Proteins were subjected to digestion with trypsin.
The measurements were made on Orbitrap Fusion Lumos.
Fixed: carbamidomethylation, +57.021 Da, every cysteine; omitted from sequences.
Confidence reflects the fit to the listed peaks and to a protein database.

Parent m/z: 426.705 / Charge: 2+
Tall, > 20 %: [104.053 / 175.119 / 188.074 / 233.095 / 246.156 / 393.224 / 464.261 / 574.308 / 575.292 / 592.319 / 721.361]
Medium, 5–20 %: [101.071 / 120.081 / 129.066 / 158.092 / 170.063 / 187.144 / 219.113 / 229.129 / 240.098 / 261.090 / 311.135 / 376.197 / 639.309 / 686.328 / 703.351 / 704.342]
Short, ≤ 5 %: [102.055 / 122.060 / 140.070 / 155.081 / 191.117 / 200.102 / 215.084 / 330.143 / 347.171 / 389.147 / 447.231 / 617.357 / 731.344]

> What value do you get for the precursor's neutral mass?
Evaluating 2 × (m/z − 1.00728) gives 851.395 Da.

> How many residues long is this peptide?
7 amino acid residues.

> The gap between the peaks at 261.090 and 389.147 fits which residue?
Taking the difference yields 128.057, in agreement with glutamine (Q), residue mass 128.059.

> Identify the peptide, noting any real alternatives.
MEQAFAR (high, 99%)

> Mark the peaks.
imm Q at 101.071 | imm E at 102.055 | imm M at 104.053 | imm F at 120.081 | y1-NH3 at 158.092 | y1 at 175.119 | internal AF-CO at 191.117 | internal QA at 200.102 | internal AF at 219.113 | y2-NH3 at 229.129 | a2 at 233.095 | y2 at 246.156 | b2 at 261.090 | internal QAF at 347.171 | y3-NH3 at 376.197 | b3 at 389.147 | y3 at 393.224 | y4-NH3 at 447.231 | y4 at 464.261 | y5-NH3 at 575.292 | y5 at 592.319 | y6-H2O at 703.351 | y6-NH3 at 704.342 | y6 at 721.361

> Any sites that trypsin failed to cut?
No missed cleavages.

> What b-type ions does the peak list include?
b2 and b3.